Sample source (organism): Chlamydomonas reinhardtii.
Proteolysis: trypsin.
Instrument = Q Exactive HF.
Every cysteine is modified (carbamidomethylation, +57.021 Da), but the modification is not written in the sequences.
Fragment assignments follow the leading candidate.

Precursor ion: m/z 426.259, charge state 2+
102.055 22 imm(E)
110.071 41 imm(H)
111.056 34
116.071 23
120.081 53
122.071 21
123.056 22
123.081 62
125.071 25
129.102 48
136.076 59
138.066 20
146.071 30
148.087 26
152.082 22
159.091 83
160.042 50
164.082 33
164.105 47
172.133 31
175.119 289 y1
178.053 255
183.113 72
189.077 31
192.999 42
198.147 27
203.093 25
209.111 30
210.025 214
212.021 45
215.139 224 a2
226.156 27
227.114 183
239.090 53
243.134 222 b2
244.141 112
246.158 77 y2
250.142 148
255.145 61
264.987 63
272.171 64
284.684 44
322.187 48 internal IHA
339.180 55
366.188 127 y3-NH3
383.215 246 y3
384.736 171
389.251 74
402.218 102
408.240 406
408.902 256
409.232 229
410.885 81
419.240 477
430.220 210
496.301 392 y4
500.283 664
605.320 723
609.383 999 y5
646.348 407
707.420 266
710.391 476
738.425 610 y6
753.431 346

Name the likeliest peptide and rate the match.
LELIHAR
Estimated probability: 0.99

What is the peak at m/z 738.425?
m/z 738.425 is y6: the last 6 residues (ELIHAR), charge 1+.

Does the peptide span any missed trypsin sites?
There are none.

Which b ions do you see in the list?
b2.

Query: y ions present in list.
y1, y2, y3, y4, y5 and y6.